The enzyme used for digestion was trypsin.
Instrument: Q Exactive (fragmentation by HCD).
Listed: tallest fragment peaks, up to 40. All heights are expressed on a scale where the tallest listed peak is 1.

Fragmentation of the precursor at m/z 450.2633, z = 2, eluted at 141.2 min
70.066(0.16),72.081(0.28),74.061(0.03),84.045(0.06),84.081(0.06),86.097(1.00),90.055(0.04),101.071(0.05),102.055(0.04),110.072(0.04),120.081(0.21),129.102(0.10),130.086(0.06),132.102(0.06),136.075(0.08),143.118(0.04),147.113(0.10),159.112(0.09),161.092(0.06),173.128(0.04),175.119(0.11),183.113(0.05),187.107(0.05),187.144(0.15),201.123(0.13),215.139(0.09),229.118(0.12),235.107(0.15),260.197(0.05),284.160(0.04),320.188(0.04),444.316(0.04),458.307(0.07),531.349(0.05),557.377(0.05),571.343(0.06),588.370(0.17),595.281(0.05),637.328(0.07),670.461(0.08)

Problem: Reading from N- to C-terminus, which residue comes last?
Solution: K = lysine.

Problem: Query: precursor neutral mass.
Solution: Result 898.512 Da; calc: (m/z − 1.00728) × 2.

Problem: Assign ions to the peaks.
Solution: 147.113 y1, 260.197 y2, 444.316 y4, 531.349 y5, 588.370 y6, 129.102 y1-H2O, 130.086 y1-NH3, 571.343 y6-NH3, 84.045 a1, 284.160 a3, 84.081 imm. K-NH3, 86.097 imm. L/I, 101.071 imm. Q

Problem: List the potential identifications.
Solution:
1) [Gln->pyro-Glu]-QSIGSALLK [very strong, 99%]

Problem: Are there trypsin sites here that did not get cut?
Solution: No.

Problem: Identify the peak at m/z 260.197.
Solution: Identity of m/z 260.197: y2 - the last 2 residues (LK), charge 1+.

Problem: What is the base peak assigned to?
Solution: The peak at m/z 86.097 belongs to imm. L/I, i.e. the immonium ion of leucine or isoleucine.